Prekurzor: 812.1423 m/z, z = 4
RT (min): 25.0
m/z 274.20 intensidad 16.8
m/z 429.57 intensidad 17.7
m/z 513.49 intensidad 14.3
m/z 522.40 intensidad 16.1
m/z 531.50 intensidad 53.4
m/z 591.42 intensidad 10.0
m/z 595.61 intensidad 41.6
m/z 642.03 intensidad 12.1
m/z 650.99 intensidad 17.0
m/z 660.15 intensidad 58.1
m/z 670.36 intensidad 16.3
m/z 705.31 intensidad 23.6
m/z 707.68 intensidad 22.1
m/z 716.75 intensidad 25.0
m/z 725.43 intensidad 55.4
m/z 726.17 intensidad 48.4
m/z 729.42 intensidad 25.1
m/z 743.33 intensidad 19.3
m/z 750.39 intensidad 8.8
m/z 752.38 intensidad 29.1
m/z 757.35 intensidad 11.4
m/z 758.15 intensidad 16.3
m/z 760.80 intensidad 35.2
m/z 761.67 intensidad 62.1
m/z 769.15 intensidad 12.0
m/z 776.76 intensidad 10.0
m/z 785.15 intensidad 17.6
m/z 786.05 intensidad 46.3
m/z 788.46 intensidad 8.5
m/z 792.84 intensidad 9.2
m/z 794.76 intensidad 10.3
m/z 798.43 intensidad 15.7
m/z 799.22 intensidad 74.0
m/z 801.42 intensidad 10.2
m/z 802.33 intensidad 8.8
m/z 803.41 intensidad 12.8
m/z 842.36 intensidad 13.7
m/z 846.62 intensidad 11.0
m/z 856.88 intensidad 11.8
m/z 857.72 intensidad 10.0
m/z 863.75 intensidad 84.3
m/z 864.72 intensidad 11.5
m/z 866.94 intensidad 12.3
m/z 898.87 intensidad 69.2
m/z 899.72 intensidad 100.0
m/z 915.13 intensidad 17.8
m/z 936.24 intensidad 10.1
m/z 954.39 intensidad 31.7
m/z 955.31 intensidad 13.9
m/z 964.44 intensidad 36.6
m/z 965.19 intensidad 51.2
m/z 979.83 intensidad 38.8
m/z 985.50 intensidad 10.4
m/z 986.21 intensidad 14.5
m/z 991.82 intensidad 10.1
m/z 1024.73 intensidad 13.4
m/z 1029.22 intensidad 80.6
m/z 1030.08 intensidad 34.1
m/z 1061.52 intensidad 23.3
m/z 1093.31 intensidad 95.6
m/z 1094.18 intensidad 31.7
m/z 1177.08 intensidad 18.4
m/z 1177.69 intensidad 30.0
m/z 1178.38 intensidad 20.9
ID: DVMQNHLLQM(ox)LC(pam)LVAMEKPASTNSDDVR [possible] / DVM(ox)QNHLLQMLC(pam)LVAMEKPASTNSDDVR [unlikely]
Same sequence; the site is what is uncertain.
Protein: Glucose-6-phosphate 1-dehydrogenase (G6PD, P11413) | Position in protein: 258-285 | Organism: Homo sapiens | Measured neutral mass: 3244.540 Da
Peak labels for the first candidate:
- 274.20: y2 +VR
- 591.42: y5 +SDD
- 705.31: y6 +N
- 964.44: y9 +AST
- 1061.52: y10 +P
- 760.80: y14(2+)
- 866.94: y16(2+) +LV
- 954.39: y17(2+) +C(pam)
- 670.36: b11(2+)
- 757.35: b12(2+) +C(pam)
- 863.75: b14(2+) +LV
- 898.87: b15(2+) +A
- 1029.22: b17(2+) +ME
- 1093.31: b18(2+) +K
- 761.67: b19(3+) +P
- 1177.08: b20(2+) +A
- 1024.73: b27(3+)
- 725.43: b6 or y13(2+)

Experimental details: Derived from Homo sapiens. Proteolysis was carried out with trypsin. Measured on LTQ Orbitrap (CID). MS2 resolution: low (0.5 m/z tolerance).